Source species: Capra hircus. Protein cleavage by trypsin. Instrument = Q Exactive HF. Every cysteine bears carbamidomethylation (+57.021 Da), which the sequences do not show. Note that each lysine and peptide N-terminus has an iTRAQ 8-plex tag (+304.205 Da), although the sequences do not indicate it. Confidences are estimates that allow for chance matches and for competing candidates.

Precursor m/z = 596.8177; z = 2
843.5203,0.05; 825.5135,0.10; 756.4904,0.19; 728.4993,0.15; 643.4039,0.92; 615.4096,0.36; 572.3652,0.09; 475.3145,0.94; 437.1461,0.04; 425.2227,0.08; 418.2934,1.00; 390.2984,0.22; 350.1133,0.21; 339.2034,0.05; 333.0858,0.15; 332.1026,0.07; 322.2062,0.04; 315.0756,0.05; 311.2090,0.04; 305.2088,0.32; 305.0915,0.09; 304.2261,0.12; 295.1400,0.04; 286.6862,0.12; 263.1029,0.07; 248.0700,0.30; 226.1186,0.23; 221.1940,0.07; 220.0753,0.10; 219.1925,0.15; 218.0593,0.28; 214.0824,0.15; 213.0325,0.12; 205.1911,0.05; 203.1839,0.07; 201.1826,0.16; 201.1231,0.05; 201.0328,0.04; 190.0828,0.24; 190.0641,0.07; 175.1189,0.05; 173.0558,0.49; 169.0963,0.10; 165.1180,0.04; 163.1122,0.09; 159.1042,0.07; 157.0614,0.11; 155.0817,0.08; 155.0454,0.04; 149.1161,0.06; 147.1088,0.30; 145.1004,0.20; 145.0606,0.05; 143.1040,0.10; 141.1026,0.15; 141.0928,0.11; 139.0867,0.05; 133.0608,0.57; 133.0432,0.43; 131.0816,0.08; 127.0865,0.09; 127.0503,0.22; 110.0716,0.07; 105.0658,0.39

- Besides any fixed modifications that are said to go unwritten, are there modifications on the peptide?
  No, there is none to report.

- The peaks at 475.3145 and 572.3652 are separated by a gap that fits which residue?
  Difference 97.0507, in line with proline (P) (residue mass 97.0528).

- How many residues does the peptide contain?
  A total of 9 residues.

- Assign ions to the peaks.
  {"y1 +N": 133.0608, "y2 +G": 190.0828, "y3 +C": 350.1133, "y4 +S": 437.1461, "b1 +I": 418.2934, "b2 +G": 475.3145, "b3 +P": 572.3652, "b4 +A": 643.4039, "b5 +L": 756.4904, "b6 +S": 843.5203, "y2-17": 173.0558, "y3-18": 332.1026, "y3-17": 333.0858, "b6-18": 825.5135, "a1": 390.2984, "a4": 615.4096, "a5": 728.4993, "internal GP-28": 127.0865, "internal PA-28": 141.1026, "internal GP": 155.0817, "internal PA": 169.0963, "internal CG-28": 190.0641, "internal LS": 201.1231, "internal CG": 218.0593, "internal SC-28": 220.0753, "internal GPA": 226.1186, "internal SC": 248.0700, "internal SCG": 305.0915, "internal GPAL": 339.2034, "C(cam) immonium": 133.0432, "tag ion": 305.2088}

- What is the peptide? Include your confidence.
  IGPALSCGN (0.99)

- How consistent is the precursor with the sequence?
  Calculation gives m/z 596.8185, hence an error of -1.4 ppm.